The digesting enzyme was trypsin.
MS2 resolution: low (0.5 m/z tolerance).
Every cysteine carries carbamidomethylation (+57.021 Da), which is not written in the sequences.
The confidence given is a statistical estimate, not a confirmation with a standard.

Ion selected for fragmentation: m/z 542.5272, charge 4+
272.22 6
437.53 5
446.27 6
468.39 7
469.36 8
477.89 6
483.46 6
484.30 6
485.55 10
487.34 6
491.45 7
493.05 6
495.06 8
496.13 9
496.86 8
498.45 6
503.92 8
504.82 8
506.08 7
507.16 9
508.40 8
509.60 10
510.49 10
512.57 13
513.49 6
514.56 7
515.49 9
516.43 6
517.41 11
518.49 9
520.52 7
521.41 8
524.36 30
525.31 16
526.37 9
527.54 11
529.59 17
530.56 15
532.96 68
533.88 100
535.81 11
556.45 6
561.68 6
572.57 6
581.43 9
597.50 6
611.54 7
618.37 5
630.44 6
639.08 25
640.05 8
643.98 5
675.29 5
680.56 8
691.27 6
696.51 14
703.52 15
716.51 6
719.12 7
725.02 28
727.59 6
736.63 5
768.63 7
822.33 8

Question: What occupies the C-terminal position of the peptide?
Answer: K, that is, lysine.

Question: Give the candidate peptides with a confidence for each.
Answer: KKLDFSGDDQTVHVAGGQHK (confidence 99%)

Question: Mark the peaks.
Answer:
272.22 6 unknown
437.53 5 unknown
446.27 6 unknown
468.39 7 unknown
469.36 8 y4
477.89 6 unknown
483.46 6 unknown
484.30 6 unknown
485.55 10 b4
487.34 6 unknown
491.45 7 unknown
493.05 6 unknown
495.06 8 unknown
496.13 9 unknown
496.86 8 unknown
498.45 6 unknown
503.92 8 b9²⁺
504.82 8 unknown
506.08 7 unknown
507.16 9 unknown
508.40 8 unknown
509.60 10 unknown
510.49 10 unknown
512.57 13 unknown
513.49 6 unknown
514.56 7 unknown
515.49 9 unknown
516.43 6 unknown
517.41 11 y10²⁺
518.49 9 unknown
520.52 7 unknown
521.41 8 unknown
524.36 30 b14³⁺
525.31 16 unknown
526.37 9 unknown
527.54 11 unknown
529.59 17 unknown
530.56 15 unknown
532.96 68 unknown
533.88 100 unknown
535.81 11 unknown
556.45 6 unknown
561.68 6 unknown
572.57 6 unknown
581.43 9 y11²⁺
597.50 6 y6
611.54 7 unknown
618.37 5 unknown
630.44 6 unknown
639.08 25 y12²⁺
640.05 8 unknown
643.98 5 unknown
675.29 5 unknown
680.56 8 unknown
691.27 6 unknown
696.51 14 y7 or y13²⁺
703.52 15 unknown
716.51 6 unknown
719.12 7 unknown
725.02 28 y14²⁺
727.59 6 unknown
736.63 5 unknown
768.63 7 y15²⁺
822.33 8 unknown

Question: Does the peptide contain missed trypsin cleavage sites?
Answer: The sequence shows 2: after K1 and K2.

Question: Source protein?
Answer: Uncharacterized protein (CGI_10028468, K1S2Y0), residues 68 to 87 (not unique: other genes encoding it, 1).

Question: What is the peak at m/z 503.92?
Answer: Ion b9²⁺ is the peak at m/z 503.92: the first 9 residues (KKLDFSGDD), charge 2+.